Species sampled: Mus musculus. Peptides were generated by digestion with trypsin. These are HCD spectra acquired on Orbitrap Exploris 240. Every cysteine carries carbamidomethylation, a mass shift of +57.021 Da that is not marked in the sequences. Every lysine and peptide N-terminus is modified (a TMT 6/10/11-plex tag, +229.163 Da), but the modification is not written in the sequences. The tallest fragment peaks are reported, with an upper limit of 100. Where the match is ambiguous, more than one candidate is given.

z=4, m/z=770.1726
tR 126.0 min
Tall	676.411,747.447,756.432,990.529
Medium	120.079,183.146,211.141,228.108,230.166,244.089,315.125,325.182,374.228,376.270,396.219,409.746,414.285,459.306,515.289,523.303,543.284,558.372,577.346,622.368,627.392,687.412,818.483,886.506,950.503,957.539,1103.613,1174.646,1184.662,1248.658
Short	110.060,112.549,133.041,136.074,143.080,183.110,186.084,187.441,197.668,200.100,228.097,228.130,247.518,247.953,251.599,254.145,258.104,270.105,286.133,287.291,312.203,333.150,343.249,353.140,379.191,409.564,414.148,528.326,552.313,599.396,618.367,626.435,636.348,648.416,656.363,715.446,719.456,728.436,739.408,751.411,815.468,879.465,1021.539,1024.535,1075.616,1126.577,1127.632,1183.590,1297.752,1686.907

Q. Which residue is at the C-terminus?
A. The residue is lysine (K).

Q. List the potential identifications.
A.
- LAYVAAGDLAPINAFIGGLAAQEVM[+15.9949]K 99%

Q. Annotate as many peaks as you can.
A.
120.08 immonium F
136.07 immonium Y
143.08 internal AA
183.15 internal PI-CO
186.08 internal NA
200.10 internal AQ
211.14 internal PI
228.13 internal IN
230.17 intact tag
244.09 internal AGD
258.10 internal QE
286.13 internal GDL
315.13 internal AAGD
325.18 internal PIN
333.15 internal NAF
343.25 b1
376.27 y1
396.22 internal APIN
414.29 b2
459.31 y2-CH4SO
523.30 y2
543.28 internal PINAF
558.37 y3-CH4SO
577.35 b3
622.37 y3
648.42 a4
656.36 internal PINAFI
676.41 b4
687.41 y4-CH4SO
719.46 a5
747.45 b5
751.41 y4
815.47 y5-CH4SO
818.48 b6
879.47 y5
886.51 y6-CH4SO
950.50 y6
957.54 y7-CH4SO
990.53 b8
1021.54 y7
1075.62 a9
1103.61 b9
1174.65 b10
1184.66 y10-CH4SO
1248.66 y10
1297.75 y11-CH4SO

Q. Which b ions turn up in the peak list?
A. b1, b2, b3, b4, b5, b6, b8, b9 and b10.

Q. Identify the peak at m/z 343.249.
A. The peak at m/z 343.249 comes from b1, that is, the first residue (L), charge 1+.